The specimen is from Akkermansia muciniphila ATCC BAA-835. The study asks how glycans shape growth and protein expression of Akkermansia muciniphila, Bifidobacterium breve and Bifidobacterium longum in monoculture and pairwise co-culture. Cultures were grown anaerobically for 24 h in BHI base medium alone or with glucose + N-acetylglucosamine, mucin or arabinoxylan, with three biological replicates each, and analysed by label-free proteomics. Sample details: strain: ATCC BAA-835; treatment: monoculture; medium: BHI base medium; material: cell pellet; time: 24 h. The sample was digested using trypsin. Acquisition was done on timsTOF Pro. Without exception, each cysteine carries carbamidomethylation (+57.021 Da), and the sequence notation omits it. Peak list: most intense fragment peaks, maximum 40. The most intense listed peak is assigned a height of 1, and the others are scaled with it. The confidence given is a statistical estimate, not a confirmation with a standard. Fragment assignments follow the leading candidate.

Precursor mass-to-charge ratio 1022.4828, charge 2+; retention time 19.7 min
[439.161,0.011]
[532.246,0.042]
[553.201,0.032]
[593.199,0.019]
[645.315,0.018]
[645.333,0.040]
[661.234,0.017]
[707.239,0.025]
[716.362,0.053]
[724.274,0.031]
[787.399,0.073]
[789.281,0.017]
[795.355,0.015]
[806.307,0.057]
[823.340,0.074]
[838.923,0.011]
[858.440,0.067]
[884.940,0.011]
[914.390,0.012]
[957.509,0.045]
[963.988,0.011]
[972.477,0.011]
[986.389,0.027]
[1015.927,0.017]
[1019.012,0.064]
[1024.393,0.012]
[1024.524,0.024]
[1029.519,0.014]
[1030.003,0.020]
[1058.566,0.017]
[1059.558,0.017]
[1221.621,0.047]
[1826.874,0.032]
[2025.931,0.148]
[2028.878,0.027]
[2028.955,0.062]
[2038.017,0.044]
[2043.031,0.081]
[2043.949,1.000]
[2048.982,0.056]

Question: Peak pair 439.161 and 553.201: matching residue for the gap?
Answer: The residue mass of asparagine (N) is 114.043, which matches the gap of 114.040.

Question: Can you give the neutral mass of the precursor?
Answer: Using (m/z − 1.00728) × 2, the mass is 2042.951 Da.

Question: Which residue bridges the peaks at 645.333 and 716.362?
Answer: The interval measures 71.029 and matches alanine (A), residue mass 71.037.

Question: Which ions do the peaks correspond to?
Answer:
532.246  y4
645.333  y5 +L
716.362  y6 +A
787.399  y7 +A
858.440  y8 +A
957.509  y9 +V
1058.566  y10 +T
1221.621  y11 +Y
884.940  y16^2+
439.161  b4
553.201  b5 +N
724.274  b7 +GN
823.340  b8 +V
986.389  b9 +Y
593.199  b6-NH3
707.239  b7-NH3
806.307  b8-NH3
2043.949  precursor

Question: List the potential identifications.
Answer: MSGYNGNVYTVAAALENNR
Posterior probability: 99%